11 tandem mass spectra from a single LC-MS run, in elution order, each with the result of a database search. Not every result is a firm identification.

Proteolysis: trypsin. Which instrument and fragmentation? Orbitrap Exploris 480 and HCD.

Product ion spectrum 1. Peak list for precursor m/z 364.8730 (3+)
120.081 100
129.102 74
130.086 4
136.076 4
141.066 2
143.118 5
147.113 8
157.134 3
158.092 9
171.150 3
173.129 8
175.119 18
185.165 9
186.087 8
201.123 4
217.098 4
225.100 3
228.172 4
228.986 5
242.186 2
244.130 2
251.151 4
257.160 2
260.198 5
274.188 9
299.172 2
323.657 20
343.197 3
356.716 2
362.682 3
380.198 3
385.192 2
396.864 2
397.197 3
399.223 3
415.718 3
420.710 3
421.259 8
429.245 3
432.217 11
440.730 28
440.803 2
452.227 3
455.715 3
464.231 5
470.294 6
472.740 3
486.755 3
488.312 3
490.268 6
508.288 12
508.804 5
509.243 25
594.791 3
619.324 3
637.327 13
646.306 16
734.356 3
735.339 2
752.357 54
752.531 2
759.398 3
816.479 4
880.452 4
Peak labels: 120.081: immonium F | 158.092: y1-NH3+ | 175.119: y1+ | 185.165: a2+ | 228.172: VK internal | 244.130: KD internal | 257.160: y2-NH3+ | 274.188: y2+ | 343.197: VKD internal | 421.259: y3+ | 432.217: y7-NH3++ | 440.730: y7++ | 490.268: y8++ | 508.288: y4+ | 619.324: y5-H2O+ | 637.327: y5+ | 752.357: y6+ | 880.452: y7+
Proposed peptide: IVKDESFVR [very strong, 99%]

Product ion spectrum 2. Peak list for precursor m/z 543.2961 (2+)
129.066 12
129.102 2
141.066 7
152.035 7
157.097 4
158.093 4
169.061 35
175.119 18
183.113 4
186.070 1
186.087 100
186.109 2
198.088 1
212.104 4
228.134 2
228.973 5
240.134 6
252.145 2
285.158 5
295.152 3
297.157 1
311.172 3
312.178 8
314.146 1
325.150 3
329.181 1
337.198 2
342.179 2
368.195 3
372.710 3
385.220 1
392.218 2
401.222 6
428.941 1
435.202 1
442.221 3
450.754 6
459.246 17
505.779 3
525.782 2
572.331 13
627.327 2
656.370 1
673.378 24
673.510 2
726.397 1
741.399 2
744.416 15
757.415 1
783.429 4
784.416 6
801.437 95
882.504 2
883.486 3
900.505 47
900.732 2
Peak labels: 129.066: GA internal | 129.102: VG-CO internal | 157.097: VG internal | 158.093: a2+ | 169.061: b2-NH3+ | 175.119: y1+ | 186.087: b2+ | 228.134: QV internal | 285.158: b3+ | 295.152: y2-NH3+ | 312.178: y2+ | 325.150: b4-NH3+ | 329.181: VGAT internal | 342.179: b4+ | 372.710: y6++ | 392.218: y7-H2O++ | 401.222: y7++ | 442.221: y3-NH3+ | 450.754: y8++ | 459.246: y3+ | 505.779: y9-H2O++ | 572.331: y4+ | 673.378: y5+ | 744.416: y6+ | 783.429: y7-H2O+ | 784.416: y7-NH3+ | 801.437: y7+ | 883.486: y8-NH3+ | 900.505: y8+
Proposed peptide: GQVGATIFHR [very strong, 99%]

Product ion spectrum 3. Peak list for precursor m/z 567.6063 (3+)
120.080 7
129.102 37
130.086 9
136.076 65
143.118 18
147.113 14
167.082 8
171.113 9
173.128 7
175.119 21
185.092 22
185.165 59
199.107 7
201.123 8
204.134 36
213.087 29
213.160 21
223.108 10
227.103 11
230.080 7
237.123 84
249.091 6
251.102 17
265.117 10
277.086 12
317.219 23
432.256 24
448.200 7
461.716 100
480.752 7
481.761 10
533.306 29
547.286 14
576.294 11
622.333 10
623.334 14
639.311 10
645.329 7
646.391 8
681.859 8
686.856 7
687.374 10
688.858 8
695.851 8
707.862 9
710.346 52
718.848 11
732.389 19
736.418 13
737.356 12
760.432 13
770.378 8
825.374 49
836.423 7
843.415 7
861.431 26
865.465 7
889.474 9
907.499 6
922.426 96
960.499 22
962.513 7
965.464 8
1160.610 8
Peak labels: 129.102: y1-H2O+ | 130.086: y1-NH3+ | 136.076: immonium Y | 147.113: y1+ | 204.134: y2+ | 237.123: a2+ | 265.117: b2+ | 448.200: y4+ | 480.752: y9++ | 576.294: y5+ | 645.329: y12++ | 710.346: y13-NH3++ | 718.848: y13++ | 732.389: y7+ | 843.415: y8-H2O+ | 861.431: y8+ | 960.499: y9+ | 1160.610: y11+
Proposed peptide: TYM[+15.9949]ESIVEGVKDEGK [very strong, 99%]

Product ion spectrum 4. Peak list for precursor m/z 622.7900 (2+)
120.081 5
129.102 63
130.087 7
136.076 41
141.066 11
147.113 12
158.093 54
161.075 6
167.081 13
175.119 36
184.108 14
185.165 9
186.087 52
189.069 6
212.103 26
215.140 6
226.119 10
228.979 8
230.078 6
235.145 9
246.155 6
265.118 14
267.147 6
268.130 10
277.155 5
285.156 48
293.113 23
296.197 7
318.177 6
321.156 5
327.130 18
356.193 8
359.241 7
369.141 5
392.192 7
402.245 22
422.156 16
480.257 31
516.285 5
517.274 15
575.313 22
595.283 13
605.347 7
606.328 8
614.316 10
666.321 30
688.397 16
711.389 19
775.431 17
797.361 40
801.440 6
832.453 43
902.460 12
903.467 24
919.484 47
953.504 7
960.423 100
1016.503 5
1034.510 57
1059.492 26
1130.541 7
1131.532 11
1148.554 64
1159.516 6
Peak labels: 136.076: immonium Y | 158.093: a2+ | 175.119: y1+ | 186.087: b2+ | 246.155: y2+ | 267.147: b3-H2O+ | 268.130: b3-NH3+ | 285.156: b3+ | 392.192: y3-NH3+ | 480.257: y4+ | 595.283: y5+ | 666.321: y6+ | 797.361: y7+ | 960.423: y8+ | 1059.492: y9+
Proposed peptide: NAVYMADAYAR [very strong, 99%]

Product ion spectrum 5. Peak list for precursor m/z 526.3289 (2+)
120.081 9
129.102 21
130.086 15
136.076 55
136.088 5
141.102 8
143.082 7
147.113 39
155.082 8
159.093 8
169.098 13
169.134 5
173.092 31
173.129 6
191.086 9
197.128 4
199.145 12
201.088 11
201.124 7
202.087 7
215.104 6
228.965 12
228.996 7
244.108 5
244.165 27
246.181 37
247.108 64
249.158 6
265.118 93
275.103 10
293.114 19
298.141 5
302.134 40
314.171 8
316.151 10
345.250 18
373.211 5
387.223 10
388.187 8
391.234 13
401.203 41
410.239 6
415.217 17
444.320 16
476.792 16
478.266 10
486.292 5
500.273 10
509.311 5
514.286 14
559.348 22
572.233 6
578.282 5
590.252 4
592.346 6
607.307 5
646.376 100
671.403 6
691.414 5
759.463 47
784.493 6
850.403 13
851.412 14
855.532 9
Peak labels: 129.102: y1-H2O+ | 130.086: y1-NH3+ | 147.113: y1+ | 169.134: a2+ | 197.128: b2+ | 244.165: y2+ | 476.792: y9++ | 509.311: b5+ | 671.403: y6+ | 691.414: b7-H2O+ | 784.493: y7+ | 855.532: y8+
Proposed peptide: VPAIQVTVPK [strong, 90%]
Probably mixed in: EYLSDVVVK/2 at m/z 526.29, with 246.181: y2+ | 293.114: b2+ | 345.250: y3+ | 444.320: y4+ | 559.348: y5+ | 646.376: y6+ | 759.463: y7+

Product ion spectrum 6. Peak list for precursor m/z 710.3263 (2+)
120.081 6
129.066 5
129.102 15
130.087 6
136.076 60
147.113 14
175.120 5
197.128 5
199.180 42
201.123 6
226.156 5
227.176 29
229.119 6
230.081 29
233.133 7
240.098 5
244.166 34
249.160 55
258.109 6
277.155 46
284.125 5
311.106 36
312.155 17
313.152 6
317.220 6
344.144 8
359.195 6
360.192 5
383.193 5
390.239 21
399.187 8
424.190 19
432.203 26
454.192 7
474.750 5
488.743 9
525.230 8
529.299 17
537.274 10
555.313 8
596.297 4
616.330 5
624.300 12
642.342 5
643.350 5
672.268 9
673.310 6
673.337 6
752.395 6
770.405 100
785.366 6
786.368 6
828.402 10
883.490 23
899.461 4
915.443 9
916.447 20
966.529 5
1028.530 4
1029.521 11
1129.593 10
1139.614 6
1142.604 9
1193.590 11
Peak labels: 120.081: immonium F | 129.102: y1-H2O+ | 130.087: y1-NH3+ | 147.113: y1+ | 624.300: y6+ | 828.402: y8+
Proposed peptide: TM[+15.9949]TELFGEFGSGK [strong, 90%]

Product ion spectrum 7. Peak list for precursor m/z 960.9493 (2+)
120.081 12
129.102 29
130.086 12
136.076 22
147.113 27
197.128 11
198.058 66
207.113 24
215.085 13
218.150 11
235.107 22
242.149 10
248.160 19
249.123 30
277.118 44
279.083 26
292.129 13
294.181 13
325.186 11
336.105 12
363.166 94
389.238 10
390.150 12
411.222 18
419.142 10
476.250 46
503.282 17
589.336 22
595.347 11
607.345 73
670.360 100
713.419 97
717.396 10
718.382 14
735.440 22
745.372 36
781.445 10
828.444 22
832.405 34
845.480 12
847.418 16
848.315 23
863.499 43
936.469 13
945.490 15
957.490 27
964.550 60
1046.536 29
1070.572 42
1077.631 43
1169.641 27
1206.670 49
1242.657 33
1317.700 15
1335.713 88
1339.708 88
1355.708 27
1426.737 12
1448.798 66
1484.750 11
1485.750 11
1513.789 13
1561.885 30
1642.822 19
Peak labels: 129.102: y1-H2O+ | 130.086: y1-NH3+ | 147.113: y1+ | 215.085: b2-CH4SO+ | 279.083: b2+ | 325.186: PLN internal | 336.105: b3+ | 389.238: y3+ | 419.142: b4-H2O+ | 503.282: y4+ | 713.419: y6+ | 828.444: y7+ | 957.490: y8+ | 1070.572: y9+ | 1169.641: y10+ | 1355.708: y12+ | 1484.750: y13+ | 1485.750: y13+ M+1 | 1642.822: y15+
Proposed peptide: MM[+15.9949]GTEGEVIEDPLNLEK [weak, 60%]; or M[+15.9949]MGTEGEVIEDPLNLEK [very weak, 35%]
The fragments leave the site open.
Probably mixed in: EFMSSPPVTLSPEDSVAK/2 at m/z 960.97, with 218.150: y2+ | 277.118: b2+ | 745.372: y7+ | 832.405: y8+ | 945.490: y9+ | 1046.536: y10+ | 1242.657: y12+ | 1339.708: y13+ | 1426.737: y14+

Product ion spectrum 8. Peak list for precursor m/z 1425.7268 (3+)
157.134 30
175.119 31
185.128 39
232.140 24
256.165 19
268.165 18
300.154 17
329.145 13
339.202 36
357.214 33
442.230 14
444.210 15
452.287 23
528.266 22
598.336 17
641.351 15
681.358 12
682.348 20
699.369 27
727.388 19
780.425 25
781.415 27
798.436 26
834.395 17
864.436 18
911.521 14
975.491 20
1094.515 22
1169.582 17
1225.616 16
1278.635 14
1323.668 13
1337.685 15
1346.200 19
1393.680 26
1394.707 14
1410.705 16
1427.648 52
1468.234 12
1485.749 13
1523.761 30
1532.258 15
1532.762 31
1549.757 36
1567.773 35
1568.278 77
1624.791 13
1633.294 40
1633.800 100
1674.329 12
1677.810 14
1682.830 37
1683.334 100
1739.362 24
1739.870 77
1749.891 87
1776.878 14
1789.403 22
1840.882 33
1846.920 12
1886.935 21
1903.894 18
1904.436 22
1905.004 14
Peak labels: 157.134: a2+ | 175.119: y1+ | 185.128: b2+ | 256.165: b3+ | 329.145: NDV internal | 339.202: b4-H2O+ | 357.214: b4+ | 442.230: LNDV internal | 444.210: TLND internal | 452.287: b5-H2O+ | 598.336: y4+ | 681.358: b7-H2O+ | 682.348: b7-NH3+ | 699.369: b7+ | 780.425: b8-H2O+ | 781.415: b8-NH3+ | 798.436: b8+ | 864.436: y6+ | 911.521: b9+ | 1225.616: y21++ | 1323.668: y11+ | 1337.685: y23-NH3++ | 1346.200: y23++ | 1393.680: y12-NH3+ | 1394.707: y24-H2O++ | 1410.705: y12+ | 1468.234: y25++ | 1532.258: y26++ | 1532.762: y26++ M+1 | 1567.773: y27++ | 1568.278: y27++ M+1 | 1624.791: y28-NH3++ | 1633.294: y28++ | 1633.800: y28++ M+1 | 1674.329: y29-NH3++ | 1682.830: y29++ | 1683.334: y29++ M+1 | 1739.362: y30++ | 1739.870: y30++ M+1 | 1749.891: y15+ | 1886.935: y16+
Proposed peptide: ALATLNDVIVMAQEDQILTTTFHPELSGTTSIHEYFLR [very strong, 99%]

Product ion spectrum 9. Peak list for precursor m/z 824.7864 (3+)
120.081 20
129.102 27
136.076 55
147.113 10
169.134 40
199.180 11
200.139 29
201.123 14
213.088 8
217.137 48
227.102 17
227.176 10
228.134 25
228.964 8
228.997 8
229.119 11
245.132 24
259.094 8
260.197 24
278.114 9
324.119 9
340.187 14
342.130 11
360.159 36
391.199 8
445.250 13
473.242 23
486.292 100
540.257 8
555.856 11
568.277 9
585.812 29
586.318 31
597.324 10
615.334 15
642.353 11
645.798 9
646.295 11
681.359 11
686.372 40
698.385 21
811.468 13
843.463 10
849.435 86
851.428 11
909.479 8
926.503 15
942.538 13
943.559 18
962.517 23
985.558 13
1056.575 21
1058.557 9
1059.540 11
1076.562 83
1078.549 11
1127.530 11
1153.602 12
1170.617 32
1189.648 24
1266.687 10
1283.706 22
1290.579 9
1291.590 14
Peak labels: 129.102: y1-H2O+ | 136.076: immonium Y | 147.113: y1+ | 199.180: II-CO internal | 200.139: NL-CO internal | 201.123: DI-CO internal | 217.137: a2+ | 227.102: EP internal | 227.176: II internal | 228.134: NL internal | 229.119: DI internal | 245.132: b2+ | 260.197: y2+ | 340.187: PEL internal | 360.159: b3+ | 391.199: NIY internal | 445.250: a4+ | 473.242: b4+ | 486.292: y4+ | 585.812: b10++ | 586.318: b10++ M+1 | 597.324: y5-H2O+ | 615.334: y5+ | 642.353: b11++ | 686.372: y6+ | 843.463: b7+ | 849.435: y7+ | 942.538: b8+ | 962.517: y8+ | 1056.575: b9+ | 1058.557: y9-H2O+ | 1059.540: y9-NH3+ | 1076.562: y9+ | 1170.617: b10+ | 1189.648: y10+ | 1283.706: b11+
Proposed peptide: LMDIIKEVNNLINIYAEPELK [very strong, 99%]

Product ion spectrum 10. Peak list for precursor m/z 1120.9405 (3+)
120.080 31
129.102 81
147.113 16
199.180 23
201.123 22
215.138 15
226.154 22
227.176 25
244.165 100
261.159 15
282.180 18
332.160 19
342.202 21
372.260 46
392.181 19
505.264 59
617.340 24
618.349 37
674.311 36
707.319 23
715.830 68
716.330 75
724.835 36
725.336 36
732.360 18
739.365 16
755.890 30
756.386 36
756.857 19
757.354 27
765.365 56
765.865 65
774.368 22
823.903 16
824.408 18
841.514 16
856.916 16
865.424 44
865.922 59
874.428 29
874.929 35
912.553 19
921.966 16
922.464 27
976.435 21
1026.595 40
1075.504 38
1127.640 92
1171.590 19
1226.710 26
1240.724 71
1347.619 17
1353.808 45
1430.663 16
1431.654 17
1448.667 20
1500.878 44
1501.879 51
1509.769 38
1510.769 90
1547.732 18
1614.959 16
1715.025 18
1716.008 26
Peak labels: 120.080: immonium F | 129.102: y1-H2O+ | 147.113: y1+ | 199.180: LL-CO internal | 201.123: TV internal | 215.138: TL internal | 226.154: y2-H2O+ | 227.176: LL internal | 244.165: y2+ | 261.159: FL internal | 372.260: y3+ | 617.340: b5+ | 674.311: b12++ | 715.830: b13-H2O++ | 716.330: b13-H2O++ M+1 | 724.835: b13++ | 725.336: b13++ M+1 | 732.360: b6+ | 765.365: b14-H2O++ | 765.865: b14-H2O++ M+1 | 774.368: b14++ | 823.903: b15++ | 824.408: b15++ M+1 | 841.514: y7+ | 865.424: b16-H2O++ | 865.922: b16-NH3++ | 874.428: b16++ | 874.929: b16++ M+1 | 912.553: y8+ | 921.966: b17-H2O++ | 922.464: b17-NH3++ | 1026.595: y9+ | 1127.640: y10+ | 1240.724: y11+ | 1347.619: b12+ | 1353.808: y12+ | 1430.663: b13-H2O+ | 1431.654: b13-H2O+ M+1 | 1448.667: b13+ | 1500.878: y13+ | 1501.879: y13+ M+1 | 1547.732: b14+
Proposed peptide: KNNFLDENVSDATVVTLFLLTNANELLKPK [very strong, 99%]

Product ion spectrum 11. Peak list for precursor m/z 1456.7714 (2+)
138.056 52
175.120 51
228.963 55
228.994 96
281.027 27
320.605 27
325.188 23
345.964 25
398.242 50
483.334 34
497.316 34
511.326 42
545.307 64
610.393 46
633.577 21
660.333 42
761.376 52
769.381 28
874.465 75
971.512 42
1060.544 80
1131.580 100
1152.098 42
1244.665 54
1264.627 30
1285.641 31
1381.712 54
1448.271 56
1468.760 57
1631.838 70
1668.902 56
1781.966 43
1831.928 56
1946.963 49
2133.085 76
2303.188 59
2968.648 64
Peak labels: 175.120: y1+ | 398.242: b4+ | 483.334: a5+ | 511.326: b5+ | 545.307: y4+ | 610.393: b6+ | 660.333: y5+ | 761.376: y6+ | 874.465: y7+ | 1060.544: y8+ | 1131.580: y9+ | 1152.098: y20++ | 1244.665: y10+ | 1381.712: y11+ | 1448.271: p-NH3++ | 1468.760: y12+ | 1631.838: y13+ | 1668.902: b16+ | 1781.966: b17+ | 1831.928: y15+ | 1946.963: y16+ | 2133.085: y18+ | 2303.188: y20+
Proposed peptide: LGVQLVGLSVDSIYSHIAWLTDIEQR [strong, 90%]